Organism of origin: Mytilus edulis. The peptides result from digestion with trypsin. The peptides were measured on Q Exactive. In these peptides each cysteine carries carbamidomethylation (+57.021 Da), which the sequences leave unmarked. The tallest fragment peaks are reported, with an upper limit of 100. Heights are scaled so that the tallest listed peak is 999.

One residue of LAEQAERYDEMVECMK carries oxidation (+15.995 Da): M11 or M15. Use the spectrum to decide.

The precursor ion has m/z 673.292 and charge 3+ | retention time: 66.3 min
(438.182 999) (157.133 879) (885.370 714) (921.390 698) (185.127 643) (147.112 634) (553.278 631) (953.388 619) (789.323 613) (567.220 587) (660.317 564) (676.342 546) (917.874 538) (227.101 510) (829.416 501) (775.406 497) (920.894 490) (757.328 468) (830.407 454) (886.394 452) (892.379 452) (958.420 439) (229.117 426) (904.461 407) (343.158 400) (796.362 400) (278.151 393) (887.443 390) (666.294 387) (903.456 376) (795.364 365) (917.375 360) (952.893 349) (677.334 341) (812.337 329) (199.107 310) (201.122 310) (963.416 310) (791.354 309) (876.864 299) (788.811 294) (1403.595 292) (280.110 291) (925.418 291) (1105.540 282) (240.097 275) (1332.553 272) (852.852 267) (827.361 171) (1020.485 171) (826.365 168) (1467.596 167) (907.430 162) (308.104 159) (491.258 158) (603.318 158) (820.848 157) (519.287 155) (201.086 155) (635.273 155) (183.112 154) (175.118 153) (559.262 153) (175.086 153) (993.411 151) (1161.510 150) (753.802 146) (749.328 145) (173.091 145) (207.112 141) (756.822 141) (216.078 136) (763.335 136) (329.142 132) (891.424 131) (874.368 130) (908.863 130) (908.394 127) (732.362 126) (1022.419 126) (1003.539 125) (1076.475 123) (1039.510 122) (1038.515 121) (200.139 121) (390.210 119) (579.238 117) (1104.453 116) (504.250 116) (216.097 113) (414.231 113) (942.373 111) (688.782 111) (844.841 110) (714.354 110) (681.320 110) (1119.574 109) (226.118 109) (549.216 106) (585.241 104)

A modification at M11 accounts for y_2 at 278.151, y_3 at 438.182 and y_4 at 567.220, whereas one at M15 does not. Assigned site M11: LAEQAERYDEM[Oxidation]VECMK.

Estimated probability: 0.99
Peak identities:
y_1	147.112
a_2	157.133
b_2	185.127
y_2	278.151
int AEQ	329.142
y_3	438.182
y_4-18	549.216
y_4	567.220
y_5	666.294
y_10^2+	688.782
y_6-64	749.328
y_12-64^2+	756.822
y_12^2+	788.811
y_13-64^2+	820.848
y_13^2+	852.852
y_14-64^2+	885.370
y_14-17^2+	908.863
y_14^2+	917.375
y_14^2+ M+1	917.874
y_15-64^2+	920.894
y_15-64^2+ M+1	921.390
y_7	942.373
y_15^2+	952.893
y_15^2+ M+1	953.388